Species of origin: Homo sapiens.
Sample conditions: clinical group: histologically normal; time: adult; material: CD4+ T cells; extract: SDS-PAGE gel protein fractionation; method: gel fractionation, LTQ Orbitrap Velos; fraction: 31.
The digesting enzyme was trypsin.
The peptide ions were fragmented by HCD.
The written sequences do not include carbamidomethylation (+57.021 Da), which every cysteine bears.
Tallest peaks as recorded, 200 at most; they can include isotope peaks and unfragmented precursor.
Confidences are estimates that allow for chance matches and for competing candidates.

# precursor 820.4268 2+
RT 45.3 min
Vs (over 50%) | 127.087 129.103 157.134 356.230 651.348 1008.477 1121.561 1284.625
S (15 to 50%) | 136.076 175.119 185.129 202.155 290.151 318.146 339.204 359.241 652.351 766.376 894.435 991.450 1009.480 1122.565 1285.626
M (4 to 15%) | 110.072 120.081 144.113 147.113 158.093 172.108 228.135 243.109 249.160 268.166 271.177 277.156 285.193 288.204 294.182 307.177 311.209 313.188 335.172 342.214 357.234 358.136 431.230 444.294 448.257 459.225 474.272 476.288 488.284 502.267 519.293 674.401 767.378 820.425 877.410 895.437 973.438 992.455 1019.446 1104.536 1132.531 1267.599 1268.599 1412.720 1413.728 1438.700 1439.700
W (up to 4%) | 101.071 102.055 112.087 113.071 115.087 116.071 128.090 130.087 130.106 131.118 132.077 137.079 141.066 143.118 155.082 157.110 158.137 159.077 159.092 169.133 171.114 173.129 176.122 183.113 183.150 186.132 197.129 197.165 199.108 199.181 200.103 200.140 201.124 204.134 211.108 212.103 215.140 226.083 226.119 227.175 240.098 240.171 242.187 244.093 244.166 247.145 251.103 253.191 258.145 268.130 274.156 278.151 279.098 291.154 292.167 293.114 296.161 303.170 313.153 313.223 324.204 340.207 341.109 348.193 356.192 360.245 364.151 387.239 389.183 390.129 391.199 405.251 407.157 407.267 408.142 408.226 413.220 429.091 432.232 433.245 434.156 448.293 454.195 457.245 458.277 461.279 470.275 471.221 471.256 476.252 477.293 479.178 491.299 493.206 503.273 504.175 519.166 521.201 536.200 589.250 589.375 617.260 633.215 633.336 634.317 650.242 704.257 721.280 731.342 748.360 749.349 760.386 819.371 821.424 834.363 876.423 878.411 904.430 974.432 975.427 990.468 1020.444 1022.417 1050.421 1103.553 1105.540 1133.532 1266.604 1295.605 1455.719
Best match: [+43.0058]-AIKYLNQDYEALR
Posterior probability: 99%
Lower-ranked matches: n/a
Mods: carbamylation on the N-terminus | Calculated monoisotopic mass: 1638.8366 Da | Precursor mass error: +1.5 ppm | Matched intensity: 68% | Cleavages seen: 11 of 12 | Protein: Calpain-2 catalytic subunit (CAPN2, P17655) | Location: 24-36 | Residues whose order the peaks leave open: A1-I2
What each peak is: 1008.477 -> y8, 651.348 -> y5, 157.134 -> AL-CO internal, 1121.561 -> y9, 1284.625 -> y10, 356.230 -> b3, 175.119 -> y1, 185.129 -> AL internal, 1009.480 -> y8 13C, 136.076 -> immonium Y, 1285.626 -> y10 13C, 1122.565 -> y9 13C, 766.376 -> y6, 894.435 -> y7, 359.241 -> y3, 339.204 -> b3-NH3, 652.351 -> y5 13C, 991.450 -> y8-NH3, 249.160 -> YL-CO internal, 895.437 -> y7 13C, 488.284 -> y4, 288.204 -> y2, 877.410 -> y7-NH3, 767.378 -> y6 13C, 820.425 -> precursor++, 1104.536 -> y9-NH3, 243.109 -> NQ internal, 992.455 -> y8-NH3 13C, 358.136 -> NQD internal, 158.093 -> y1-NH3, 277.156 -> YL internal, 502.267 -> b4-NH3, 1412.720 -> y11, 1267.599 -> y10-NH3, 271.177 -> y2-NH3, 519.293 -> b4, 228.135 -> b2, 1413.728 -> y11 13C, 357.234 -> b3 13C, 342.214 -> y3-NH3, 1268.599 -> y10-NH3 13C, 293.114 -> YE internal, 1105.540 -> y9-NH3 13C, 101.071 -> immonium Q, 364.151 -> YEA internal, 158.137 -> AL-CO internal 13C, 391.199 -> YLN internal, 876.423 -> y7-H2O, 244.093 -> QD internal, 634.317 -> y5-NH3, 360.245 -> y3 13C, 878.411 -> y7-NH3 13C, 408.142 -> DYE internal, 749.349 -> y6-NH3, 479.178 -> DYEA internal, 112.087 -> immonium R-NH3, 242.187 -> IK internal, 405.251 -> IKY internal, 471.256 -> y4-NH3, 1103.553 -> y9-H2O, 356.192 -> LNQ internal, 137.079 -> immonium Y 13C, 186.132 -> AL internal 13C, 521.201 -> NQDY internal, 200.140 -> a2, 1266.604 -> y10-H2O, 102.055 -> immonium E, 279.098 -> DY internal, 390.129 -> DYE-H2O internal, 407.157 -> QDY internal, 536.200 -> QDYE internal, 503.273 -> b4-NH3 13C, 748.360 -> y6-H2O, 292.167 -> KY internal, 470.275 -> y4-H2O, 157.110 -> y1-H2O, 340.207 -> b3-NH3 13C, 633.336 -> y5-H2O, 471.221 -> LNQD internal, 491.299 -> a4, 176.122 -> y1 13C, 990.468 -> y8-H2O, 251.103 -> DY-CO internal